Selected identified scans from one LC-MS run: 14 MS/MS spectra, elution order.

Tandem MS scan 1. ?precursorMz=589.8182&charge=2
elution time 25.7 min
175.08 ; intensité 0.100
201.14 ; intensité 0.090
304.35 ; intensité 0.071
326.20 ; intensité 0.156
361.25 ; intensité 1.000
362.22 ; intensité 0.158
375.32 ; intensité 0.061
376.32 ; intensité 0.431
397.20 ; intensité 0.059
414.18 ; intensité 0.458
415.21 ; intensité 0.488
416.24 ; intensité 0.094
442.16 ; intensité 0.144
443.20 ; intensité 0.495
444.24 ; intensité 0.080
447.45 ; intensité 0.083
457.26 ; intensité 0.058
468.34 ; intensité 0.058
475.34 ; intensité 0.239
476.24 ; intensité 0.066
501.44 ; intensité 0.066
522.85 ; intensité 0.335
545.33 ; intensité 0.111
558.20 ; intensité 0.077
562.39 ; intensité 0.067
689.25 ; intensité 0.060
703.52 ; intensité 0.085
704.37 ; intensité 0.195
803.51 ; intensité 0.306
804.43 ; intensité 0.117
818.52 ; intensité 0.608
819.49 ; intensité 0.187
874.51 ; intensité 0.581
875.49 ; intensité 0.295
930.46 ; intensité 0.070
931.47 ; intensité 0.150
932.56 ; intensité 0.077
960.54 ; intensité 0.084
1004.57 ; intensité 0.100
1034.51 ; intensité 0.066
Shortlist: {"(+304.21)-AVDIDGER": "99%"}
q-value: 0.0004
Identified fragments:
- y1, 175.08
- y2, 304.35
- y3, 361.25
- y6, 704.37
- y7, 803.51
- b1, 376.32
- b2, 475.34
- b4, 703.52
- b5, 818.52
- b7, 1004.57
- b2-18, 457.26
- a2, 447.45
- a3, 562.39
- y3+i, 362.22
- y7+i, 804.43
- b5+i, 819.49

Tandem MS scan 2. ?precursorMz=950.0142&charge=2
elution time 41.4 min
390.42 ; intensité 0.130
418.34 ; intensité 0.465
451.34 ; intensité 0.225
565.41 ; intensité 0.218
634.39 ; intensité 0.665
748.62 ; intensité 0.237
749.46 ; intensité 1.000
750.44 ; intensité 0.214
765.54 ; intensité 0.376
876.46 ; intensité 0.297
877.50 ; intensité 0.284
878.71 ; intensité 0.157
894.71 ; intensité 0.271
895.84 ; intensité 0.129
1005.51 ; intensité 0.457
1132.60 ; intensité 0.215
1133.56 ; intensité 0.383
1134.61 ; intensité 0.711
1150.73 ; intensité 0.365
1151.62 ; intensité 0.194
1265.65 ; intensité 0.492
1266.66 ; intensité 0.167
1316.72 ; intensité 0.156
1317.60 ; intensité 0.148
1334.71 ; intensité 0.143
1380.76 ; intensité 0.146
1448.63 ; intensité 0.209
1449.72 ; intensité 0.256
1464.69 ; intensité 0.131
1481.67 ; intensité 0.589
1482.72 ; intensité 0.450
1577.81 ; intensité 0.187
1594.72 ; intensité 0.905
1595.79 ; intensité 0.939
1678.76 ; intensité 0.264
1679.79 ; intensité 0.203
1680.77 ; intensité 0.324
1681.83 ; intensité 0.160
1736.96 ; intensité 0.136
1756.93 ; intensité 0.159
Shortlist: {"(+304.21)-ITDDQQESLNK(+304.21)": "99%"}
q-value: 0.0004
Identified fragments:
- y1, 451.34
- y2, 565.41
- y4, 765.54
- y5, 894.71
- y7, 1150.73
- y8, 1265.65
- y9, 1380.76
- y10, 1481.67
- b1, 418.34
- b3, 634.39
- b4, 749.46
- b6, 1005.51
- b7, 1134.61
- b9, 1334.71
- b10, 1448.63
- y5-18, 876.46
- y7-18, 1132.60
- y10-17, 1464.69
- b9-18, 1316.72
- a1, 390.42
- b4+i, 750.44
- y5+i, 895.84
- y7+i, 1151.62
- y8+i, 1266.66
- b9-18+i, 1317.60
- y10+i, 1482.72

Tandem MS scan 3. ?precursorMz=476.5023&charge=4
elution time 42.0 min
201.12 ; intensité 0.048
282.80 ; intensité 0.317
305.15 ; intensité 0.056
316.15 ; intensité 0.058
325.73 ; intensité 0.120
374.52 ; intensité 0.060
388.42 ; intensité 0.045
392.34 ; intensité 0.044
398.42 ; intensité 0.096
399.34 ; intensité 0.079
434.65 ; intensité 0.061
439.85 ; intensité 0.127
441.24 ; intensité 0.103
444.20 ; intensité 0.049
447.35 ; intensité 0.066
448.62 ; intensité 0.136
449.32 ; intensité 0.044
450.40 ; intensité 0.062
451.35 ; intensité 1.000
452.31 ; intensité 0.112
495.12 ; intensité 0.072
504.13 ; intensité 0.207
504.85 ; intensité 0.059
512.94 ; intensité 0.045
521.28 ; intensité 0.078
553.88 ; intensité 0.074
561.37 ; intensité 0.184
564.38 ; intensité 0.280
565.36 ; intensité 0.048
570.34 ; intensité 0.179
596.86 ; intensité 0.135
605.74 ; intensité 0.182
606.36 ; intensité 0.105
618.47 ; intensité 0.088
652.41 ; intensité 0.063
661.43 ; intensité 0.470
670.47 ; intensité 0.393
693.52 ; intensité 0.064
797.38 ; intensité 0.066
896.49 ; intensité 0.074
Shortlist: {"(+304.21)-SEM(+15.99)EVQDAELK(+304.21)": "99%"}
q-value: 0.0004
Identified fragments:
- y1, 451.35
- y2, 564.38
- y2^2, 282.80
- y3, 693.52
- y7^2, 553.88
- y8^2, 618.47
- b1, 392.34
- b2, 521.28
- b4, 797.38
- b5, 896.49
- b5^2, 448.62
- b6^2, 512.94
- b7^2, 570.34
- b8^2, 605.74
- b9^2, 670.47
- b5-18^2, 439.85
- b7-18^2, 561.37
- b8-18^2, 596.86
- b9-18^2, 661.43
- y1+i, 452.31
- y2+i, 565.36

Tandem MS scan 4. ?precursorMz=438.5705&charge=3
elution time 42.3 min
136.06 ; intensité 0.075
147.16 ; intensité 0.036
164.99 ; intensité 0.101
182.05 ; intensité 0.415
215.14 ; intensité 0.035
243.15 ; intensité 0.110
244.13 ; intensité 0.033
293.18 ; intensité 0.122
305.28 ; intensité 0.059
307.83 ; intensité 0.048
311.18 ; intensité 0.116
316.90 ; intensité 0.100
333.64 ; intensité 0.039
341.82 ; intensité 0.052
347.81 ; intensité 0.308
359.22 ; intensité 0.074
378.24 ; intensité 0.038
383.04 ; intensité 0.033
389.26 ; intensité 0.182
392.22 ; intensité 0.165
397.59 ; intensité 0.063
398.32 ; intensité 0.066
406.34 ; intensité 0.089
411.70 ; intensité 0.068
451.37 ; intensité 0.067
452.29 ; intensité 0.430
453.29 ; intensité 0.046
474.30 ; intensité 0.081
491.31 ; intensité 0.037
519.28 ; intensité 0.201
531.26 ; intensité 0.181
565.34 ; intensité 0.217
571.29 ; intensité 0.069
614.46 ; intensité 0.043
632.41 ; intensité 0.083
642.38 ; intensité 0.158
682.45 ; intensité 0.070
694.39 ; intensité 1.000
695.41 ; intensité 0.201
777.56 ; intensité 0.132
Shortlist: {"(+304.21)-DVYTGDALR": "99%"}
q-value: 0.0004
Identified fragments:
- y3, 359.22
- y4, 474.30
- y5, 531.26
- y6, 632.41
- y6^2, 316.90
- y7^2, 398.32
- b2, 519.28
- b3, 682.45
- y6-18^2, 307.83
- y7-18^2, 389.26
- b5-18^2, 411.70
- a2, 491.31
- a1 or b4^2, 392.22
- imm Y, 136.06

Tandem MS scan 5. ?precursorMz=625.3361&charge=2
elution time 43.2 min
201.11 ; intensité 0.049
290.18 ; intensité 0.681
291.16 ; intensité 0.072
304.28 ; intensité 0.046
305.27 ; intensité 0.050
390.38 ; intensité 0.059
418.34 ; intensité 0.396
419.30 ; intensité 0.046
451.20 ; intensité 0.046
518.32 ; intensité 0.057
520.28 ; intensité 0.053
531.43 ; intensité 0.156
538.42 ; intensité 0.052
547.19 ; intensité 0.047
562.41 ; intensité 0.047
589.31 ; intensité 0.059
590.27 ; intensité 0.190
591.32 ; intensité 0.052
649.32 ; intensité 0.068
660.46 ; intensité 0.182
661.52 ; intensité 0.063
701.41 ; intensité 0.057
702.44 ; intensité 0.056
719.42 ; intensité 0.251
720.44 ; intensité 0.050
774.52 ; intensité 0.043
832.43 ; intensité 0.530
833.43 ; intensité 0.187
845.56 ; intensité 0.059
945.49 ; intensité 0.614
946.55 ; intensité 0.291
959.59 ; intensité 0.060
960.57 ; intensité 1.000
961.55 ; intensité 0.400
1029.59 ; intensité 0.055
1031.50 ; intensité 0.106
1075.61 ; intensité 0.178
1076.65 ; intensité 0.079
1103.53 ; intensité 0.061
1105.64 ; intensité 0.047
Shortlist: {"(+304.21)-LLENADDR": "99%"}
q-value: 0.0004
Identified fragments:
- y2, 290.18
- y5, 590.27
- y6, 719.42
- y7, 832.43
- b1, 418.34
- b2, 531.43
- b3, 660.46
- b4, 774.52
- b5, 845.56
- b6, 960.57
- b7, 1075.61
- y6-18, 701.41
- a1, 390.38
- b1+i, 419.30
- y5+i, 591.32
- b3+i, 661.52
- y6+i, 720.44
- y7+i, 833.43
- b6+i, 961.55
- b7+i, 1076.65

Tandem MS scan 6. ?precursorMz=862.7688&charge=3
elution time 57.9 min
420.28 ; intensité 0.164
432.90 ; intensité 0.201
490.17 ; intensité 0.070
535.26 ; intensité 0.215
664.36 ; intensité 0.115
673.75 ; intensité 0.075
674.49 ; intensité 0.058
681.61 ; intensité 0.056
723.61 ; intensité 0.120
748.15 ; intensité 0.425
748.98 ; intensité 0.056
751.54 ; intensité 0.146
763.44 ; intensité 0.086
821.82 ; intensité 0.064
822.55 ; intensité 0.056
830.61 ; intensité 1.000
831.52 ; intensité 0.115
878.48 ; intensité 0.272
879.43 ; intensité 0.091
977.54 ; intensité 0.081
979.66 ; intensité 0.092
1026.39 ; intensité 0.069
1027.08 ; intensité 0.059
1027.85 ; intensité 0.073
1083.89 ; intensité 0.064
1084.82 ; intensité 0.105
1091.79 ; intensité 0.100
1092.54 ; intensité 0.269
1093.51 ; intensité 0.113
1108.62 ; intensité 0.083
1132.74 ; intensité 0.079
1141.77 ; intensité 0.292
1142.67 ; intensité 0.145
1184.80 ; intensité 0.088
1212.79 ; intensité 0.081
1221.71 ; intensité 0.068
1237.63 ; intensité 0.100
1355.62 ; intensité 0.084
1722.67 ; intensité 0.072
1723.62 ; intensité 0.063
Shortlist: {"(+304.21)-DDEVDVDGTVEEDLGK(+304.21)SR": "99%"}
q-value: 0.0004
Identified fragments:
- y4, 751.54
- y5^2, 432.90
- y6, 979.66
- y7, 1108.62
- y8, 1237.63
- y11^2, 748.15
- y16^2, 1026.39
- y17^2, 1083.89
- b1, 420.28
- b2, 535.26
- b3, 664.36
- b4, 763.44
- b5, 878.48
- b6, 977.54
- b7, 1092.54
- b13, 1722.67
- b5+i, 879.43
- b7+i, 1093.51
- b13+i, 1723.62

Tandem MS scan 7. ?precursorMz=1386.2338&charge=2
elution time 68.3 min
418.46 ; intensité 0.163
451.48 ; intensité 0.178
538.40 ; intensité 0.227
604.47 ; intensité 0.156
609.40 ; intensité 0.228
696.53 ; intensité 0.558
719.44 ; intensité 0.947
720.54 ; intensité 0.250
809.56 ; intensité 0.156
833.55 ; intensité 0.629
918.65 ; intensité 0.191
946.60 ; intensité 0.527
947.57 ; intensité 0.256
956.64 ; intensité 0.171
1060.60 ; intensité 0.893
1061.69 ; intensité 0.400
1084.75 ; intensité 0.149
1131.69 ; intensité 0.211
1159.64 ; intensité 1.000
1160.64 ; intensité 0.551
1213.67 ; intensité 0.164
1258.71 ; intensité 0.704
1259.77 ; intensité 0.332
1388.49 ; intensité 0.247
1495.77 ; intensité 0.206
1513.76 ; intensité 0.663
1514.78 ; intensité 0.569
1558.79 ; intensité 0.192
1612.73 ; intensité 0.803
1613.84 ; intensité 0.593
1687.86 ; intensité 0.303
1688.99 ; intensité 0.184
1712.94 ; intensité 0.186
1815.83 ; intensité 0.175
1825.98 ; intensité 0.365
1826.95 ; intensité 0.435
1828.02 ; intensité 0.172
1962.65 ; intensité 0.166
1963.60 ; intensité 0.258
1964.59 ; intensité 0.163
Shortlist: {"(+304.21)-LGEDNINVVEGNEQFISASK(+304.21)": "99%"}
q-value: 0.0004
Identified fragments:
- y1, 451.48
- y2, 538.40
- y3, 609.40
- y4, 696.53
- y5, 809.56
- y6, 956.64
- y8, 1213.67
- y11, 1513.76
- y12, 1612.73
- y14, 1825.98
- b1, 418.46
- b3, 604.47
- b4, 719.44
- b5, 833.55
- b6, 946.60
- b7, 1060.60
- b8, 1159.64
- b9, 1258.71
- b12, 1558.79
- b13, 1687.86
- b14, 1815.83
- y11-18, 1495.77
- a6, 918.65
- a8, 1131.69
- y7 or y17^2, 1084.75
- b4+i, 720.54
- b6+i, 947.57
- b7+i, 1061.69
- b8+i, 1160.64
- b9+i, 1259.77
- y11+i, 1514.78
- y12+i, 1613.84
- b13+i, 1688.99
- y14+i, 1826.95

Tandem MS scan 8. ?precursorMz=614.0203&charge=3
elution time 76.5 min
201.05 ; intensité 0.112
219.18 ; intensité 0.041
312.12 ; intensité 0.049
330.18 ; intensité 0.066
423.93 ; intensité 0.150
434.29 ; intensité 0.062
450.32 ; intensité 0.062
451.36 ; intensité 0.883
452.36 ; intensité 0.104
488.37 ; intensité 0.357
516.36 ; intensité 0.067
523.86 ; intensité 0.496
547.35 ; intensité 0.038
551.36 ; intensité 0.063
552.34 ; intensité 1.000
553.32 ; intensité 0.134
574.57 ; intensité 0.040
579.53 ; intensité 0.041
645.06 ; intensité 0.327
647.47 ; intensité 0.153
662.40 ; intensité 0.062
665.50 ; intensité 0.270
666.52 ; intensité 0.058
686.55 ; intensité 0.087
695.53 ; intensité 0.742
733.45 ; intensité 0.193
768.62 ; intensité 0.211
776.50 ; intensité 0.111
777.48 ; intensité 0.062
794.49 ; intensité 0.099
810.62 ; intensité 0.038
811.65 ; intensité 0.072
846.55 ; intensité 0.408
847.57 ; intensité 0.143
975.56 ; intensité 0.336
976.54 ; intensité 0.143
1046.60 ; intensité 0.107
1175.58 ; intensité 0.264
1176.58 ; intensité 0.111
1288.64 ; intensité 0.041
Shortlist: {"(+304.21)-ELDAIEAELTK(+304.21)": "99%"}
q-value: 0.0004
Identified fragments:
- y1, 451.36
- y2, 552.34
- y3, 665.50
- y4, 794.49
- b1, 434.29
- b2, 547.35
- b3, 662.40
- b4, 733.45
- b5, 846.55
- b5^2, 423.93
- b6, 975.56
- b6^2, 488.37
- b7, 1046.60
- b7^2, 523.86
- b8, 1175.58
- b9, 1288.64
- b9^2, 645.06
- b10^2, 695.53
- y4-18, 776.50
- b8-18^2, 579.53
- b10-18^2, 686.55
- y9^2 or y3-18, 647.47
- y1+i, 452.36
- y2+i, 553.32
- y3+i, 666.52
- b5+i, 847.57
- b6+i, 976.54
- b8+i, 1176.58

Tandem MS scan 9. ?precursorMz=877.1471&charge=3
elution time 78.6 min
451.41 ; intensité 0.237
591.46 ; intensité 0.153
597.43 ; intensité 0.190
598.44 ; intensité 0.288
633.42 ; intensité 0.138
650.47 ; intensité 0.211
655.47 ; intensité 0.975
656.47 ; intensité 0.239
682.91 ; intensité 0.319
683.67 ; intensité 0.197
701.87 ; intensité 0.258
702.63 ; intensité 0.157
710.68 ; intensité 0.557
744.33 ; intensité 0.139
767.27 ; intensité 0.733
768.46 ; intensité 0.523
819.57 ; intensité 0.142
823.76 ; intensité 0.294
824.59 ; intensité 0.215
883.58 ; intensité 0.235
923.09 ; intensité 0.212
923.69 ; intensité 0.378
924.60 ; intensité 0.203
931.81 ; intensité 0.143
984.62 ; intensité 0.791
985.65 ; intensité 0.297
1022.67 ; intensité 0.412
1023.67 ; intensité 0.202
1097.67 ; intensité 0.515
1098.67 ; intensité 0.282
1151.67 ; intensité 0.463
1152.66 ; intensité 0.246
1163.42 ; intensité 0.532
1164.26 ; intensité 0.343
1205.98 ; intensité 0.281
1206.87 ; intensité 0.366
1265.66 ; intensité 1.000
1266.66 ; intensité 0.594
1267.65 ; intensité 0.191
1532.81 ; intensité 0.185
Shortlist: {"(+304.21)-YGLADVVENPGIITDIGM(+15.99)K(+304.21)": "99%"}
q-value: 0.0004
Identified fragments:
- y1, 451.41
- y2, 598.44
- y3, 655.47
- y5, 883.58
- y6, 984.62
- y7, 1097.67
- y10^2, 682.91
- b6, 923.69
- b7, 1022.67
- b8, 1151.67
- b9, 1265.66
- b9^2, 633.42
- b11^2, 710.68
- b12, 1532.81
- b12^2, 767.27
- b13^2, 823.76
- b15^2, 931.81
- y3+i, 656.47
- b6+i, 924.60
- y6+i, 985.65
- b7+i, 1023.67
- y7+i, 1098.67
- b8+i, 1152.66
- b9+i, 1266.66

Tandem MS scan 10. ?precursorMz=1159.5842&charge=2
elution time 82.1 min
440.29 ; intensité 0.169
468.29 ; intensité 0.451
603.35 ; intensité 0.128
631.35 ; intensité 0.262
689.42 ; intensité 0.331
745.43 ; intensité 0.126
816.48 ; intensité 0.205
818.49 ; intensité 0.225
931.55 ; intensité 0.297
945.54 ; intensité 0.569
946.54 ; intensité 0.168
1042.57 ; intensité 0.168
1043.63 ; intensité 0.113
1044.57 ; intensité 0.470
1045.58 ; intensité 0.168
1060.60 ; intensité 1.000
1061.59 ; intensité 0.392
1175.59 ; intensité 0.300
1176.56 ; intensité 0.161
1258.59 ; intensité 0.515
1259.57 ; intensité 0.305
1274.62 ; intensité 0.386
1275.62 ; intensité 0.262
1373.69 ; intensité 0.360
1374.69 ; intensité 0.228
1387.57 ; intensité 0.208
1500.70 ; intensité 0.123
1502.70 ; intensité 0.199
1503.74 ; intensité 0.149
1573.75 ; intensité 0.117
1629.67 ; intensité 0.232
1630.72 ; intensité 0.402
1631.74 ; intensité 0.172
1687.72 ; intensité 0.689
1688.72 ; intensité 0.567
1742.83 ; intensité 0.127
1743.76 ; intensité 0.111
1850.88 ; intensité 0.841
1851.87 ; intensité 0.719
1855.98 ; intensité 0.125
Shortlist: {"(+304.21)-YYGGAEVVDEIELLC(+57.02)QR": "99%"}
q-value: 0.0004
Identified fragments:
- y5, 689.42
- y6, 818.49
- y7, 931.55
- y8, 1060.60
- y9, 1175.59
- y10, 1274.62
- y11, 1373.69
- y12, 1502.70
- y13, 1573.75
- y14, 1630.72
- y15, 1687.72
- y16, 1850.88
- b1, 468.29
- b2, 631.35
- b4, 745.43
- b5, 816.48
- b6, 945.54
- b7, 1044.57
- b9, 1258.59
- b10, 1387.57
- b11, 1500.70
- b12, 1629.67
- b13, 1742.83
- b14, 1855.98
- y8-18, 1042.57
- a1, 440.29
- a2, 603.35
- b6+i, 946.54
- y8-18+i, 1043.63
- b7+i, 1045.58
- y8+i, 1061.59
- y9+i, 1176.56
- b9+i, 1259.57
- y10+i, 1275.62
- y11+i, 1374.69
- y12+i, 1503.74
- y14+i, 1631.74
- y15+i, 1688.72
- b13+i, 1743.76
- y16+i, 1851.87

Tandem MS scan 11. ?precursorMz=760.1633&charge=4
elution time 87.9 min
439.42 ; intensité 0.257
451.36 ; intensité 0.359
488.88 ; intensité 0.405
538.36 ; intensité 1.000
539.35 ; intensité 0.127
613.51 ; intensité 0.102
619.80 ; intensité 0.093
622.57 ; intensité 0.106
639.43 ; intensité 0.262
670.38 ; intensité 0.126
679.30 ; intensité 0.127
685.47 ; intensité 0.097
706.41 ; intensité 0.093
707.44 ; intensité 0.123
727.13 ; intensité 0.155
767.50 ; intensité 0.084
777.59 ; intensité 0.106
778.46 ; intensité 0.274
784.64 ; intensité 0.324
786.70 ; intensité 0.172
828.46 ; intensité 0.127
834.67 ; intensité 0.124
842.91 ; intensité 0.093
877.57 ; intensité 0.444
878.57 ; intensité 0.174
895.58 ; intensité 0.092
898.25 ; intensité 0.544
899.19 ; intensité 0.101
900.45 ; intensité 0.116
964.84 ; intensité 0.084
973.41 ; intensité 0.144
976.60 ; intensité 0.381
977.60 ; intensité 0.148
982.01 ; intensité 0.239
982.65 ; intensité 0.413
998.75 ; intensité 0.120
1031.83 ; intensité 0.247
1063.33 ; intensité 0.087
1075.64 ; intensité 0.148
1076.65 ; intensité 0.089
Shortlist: {"(+304.21)-DSTVAVVVYDITNLNSFQQTSK(+304.21)": "99%"}
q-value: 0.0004
Identified fragments:
- y1, 451.36
- y2, 538.36
- y3, 639.43
- y4, 767.50
- y5, 895.58
- y8^2, 622.57
- y11^2, 786.70
- y12^2, 842.91
- y13^2, 900.45
- y14^2, 982.01
- y15^2, 1031.83
- b4, 707.44
- b5, 778.46
- b6, 877.57
- b7, 976.60
- b7^2, 488.88
- b8, 1075.64
- b12^2, 784.64
- b14^2, 898.25
- b16^2, 998.75
- y11-18^2, 777.59
- b17-18^2, 1063.33
- y2+i, 539.35
- b6+i, 878.57
- b7+i, 977.60
- b8+i, 1076.65

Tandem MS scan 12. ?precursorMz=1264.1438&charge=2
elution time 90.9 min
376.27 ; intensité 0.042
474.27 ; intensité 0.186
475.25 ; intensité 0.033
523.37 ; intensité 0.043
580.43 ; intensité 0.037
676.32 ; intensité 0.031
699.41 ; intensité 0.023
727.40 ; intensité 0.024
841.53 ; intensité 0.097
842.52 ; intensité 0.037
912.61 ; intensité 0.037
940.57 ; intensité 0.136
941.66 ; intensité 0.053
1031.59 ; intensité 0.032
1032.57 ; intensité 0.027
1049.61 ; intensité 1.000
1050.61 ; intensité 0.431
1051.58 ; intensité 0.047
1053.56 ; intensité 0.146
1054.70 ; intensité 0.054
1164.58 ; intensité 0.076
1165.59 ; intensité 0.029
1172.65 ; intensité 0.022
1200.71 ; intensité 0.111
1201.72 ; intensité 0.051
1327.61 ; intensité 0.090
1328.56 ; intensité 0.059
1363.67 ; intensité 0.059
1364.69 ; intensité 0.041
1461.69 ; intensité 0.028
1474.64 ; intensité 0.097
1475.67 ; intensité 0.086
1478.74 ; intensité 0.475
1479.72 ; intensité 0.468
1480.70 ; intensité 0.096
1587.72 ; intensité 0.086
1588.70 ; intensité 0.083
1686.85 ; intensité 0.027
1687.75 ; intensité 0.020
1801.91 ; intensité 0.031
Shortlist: {"(+304.21)-AFGFNVLFYDPYLSDGIER": "99%"}
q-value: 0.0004
Identified fragments:
- y4, 474.27
- y6, 676.32
- y9, 1049.61
- y10, 1164.58
- y11, 1327.61
- y12, 1474.64
- y13, 1587.72
- y14, 1686.85
- b1, 376.27
- b2, 523.37
- b3, 580.43
- b4, 727.40
- b5, 841.53
- b6, 940.57
- b7, 1053.56
- b8, 1200.71
- b9, 1363.67
- b10, 1478.74
- y9-18, 1031.59
- b10-17, 1461.69
- a4, 699.41
- a6, 912.61
- a8, 1172.65
- y4+i, 475.25
- b5+i, 842.52
- b6+i, 941.66
- y9+i, 1050.61
- b7+i, 1054.70
- y10+i, 1165.59
- b8+i, 1201.72
- y11+i, 1328.56
- b9+i, 1364.69
- y12+i, 1475.67
- b10+i, 1479.72
- y13+i, 1588.70
- y14+i, 1687.75

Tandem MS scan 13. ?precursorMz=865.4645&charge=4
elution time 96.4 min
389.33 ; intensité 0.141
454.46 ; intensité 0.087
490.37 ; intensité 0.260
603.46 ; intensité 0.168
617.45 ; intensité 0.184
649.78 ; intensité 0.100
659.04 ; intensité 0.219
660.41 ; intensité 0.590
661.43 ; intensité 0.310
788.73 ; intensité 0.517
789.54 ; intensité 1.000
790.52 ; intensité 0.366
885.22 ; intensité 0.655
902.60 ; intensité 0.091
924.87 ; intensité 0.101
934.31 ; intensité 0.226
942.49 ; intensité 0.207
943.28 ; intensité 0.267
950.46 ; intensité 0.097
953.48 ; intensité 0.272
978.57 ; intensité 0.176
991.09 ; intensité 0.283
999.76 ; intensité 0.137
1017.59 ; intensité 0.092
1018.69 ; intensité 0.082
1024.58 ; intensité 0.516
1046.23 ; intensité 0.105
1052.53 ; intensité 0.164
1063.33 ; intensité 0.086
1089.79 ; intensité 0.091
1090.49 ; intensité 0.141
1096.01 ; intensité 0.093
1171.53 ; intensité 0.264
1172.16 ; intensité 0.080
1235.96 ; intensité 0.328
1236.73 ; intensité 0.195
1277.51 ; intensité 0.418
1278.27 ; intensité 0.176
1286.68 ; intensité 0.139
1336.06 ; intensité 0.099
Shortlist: {"(+304.21)-DLQQLDDTTQLPLLSHFAETVEGLTTIR": "90%"}
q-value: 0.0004
Identified fragments:
- y3, 389.33
- y4, 490.37
- y5, 603.46
- y6, 660.41
- y17^2, 942.49
- y19^2, 1063.33
- b5, 902.60
- b6, 1017.59
- b8^2, 617.45
- b11^2, 788.73
- b14^2, 950.46
- b18^2, 1171.53
- b19^2, 1235.96
- b20-18^2, 1277.51
- y7 or b4, 789.54
- y24^2 or b21^2, 1336.06

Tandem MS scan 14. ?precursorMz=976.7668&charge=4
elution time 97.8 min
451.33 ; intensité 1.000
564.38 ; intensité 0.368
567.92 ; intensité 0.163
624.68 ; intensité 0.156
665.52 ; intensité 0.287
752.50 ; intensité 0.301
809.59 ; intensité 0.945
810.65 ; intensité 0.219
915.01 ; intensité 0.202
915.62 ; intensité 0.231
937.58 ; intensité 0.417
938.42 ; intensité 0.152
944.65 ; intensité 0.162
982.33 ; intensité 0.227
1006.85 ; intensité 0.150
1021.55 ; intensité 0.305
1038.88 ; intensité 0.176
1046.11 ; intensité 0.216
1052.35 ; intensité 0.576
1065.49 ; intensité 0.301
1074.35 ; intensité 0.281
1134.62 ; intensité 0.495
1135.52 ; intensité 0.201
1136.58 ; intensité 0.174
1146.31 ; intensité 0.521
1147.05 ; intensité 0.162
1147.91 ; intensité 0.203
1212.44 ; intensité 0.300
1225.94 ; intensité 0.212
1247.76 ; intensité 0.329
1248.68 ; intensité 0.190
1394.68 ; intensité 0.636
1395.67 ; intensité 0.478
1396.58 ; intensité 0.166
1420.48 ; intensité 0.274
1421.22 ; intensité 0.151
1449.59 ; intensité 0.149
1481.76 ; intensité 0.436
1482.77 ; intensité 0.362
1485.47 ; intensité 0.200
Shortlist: {"(+304.21)-ATGEDENILFSPLSIALAM(+15.99)GVM(+15.99)ELGAQGSTLK(+304.21)": "90%"}
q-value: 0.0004
Identified fragments:
- y1, 451.33
- y2, 564.38
- y3, 665.52
- y4, 752.50
- y5, 809.59
- y6, 937.58
- y8, 1065.49
- y15^2, 915.01
- y21^2, 1212.44
- b7, 1021.55
- b8, 1134.62
- b8^2, 567.92
- b9, 1247.76
- b10, 1394.68
- b11, 1481.76
- b16^2, 982.33
- b17^2, 1038.88
- b18^2, 1074.35
- b19^2, 1147.91
- b21^2, 1225.94
- b24^2, 1420.48
- y5+i, 810.65
- y6+i, 938.42
- b8+i, 1135.52
- b9+i, 1248.68
- b10+i, 1395.67
- b11+i, 1482.77

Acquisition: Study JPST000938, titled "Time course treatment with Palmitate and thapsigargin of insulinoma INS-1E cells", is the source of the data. The sample was prepared from Rattus rattus. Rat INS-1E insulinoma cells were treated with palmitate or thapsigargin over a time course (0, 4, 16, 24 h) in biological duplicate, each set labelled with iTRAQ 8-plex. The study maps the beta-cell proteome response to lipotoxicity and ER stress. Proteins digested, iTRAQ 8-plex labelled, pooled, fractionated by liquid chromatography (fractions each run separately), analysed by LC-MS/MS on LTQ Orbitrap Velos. Experimental condition: material: INS-1E insulinoma cells; strain: INS-1E. The proteins underwent trypsin digestion. How were the spectra acquired? On LTQ Orbitrap Velos, using CID. Fragment masses are of low resolution, good to about 0.5 m/z.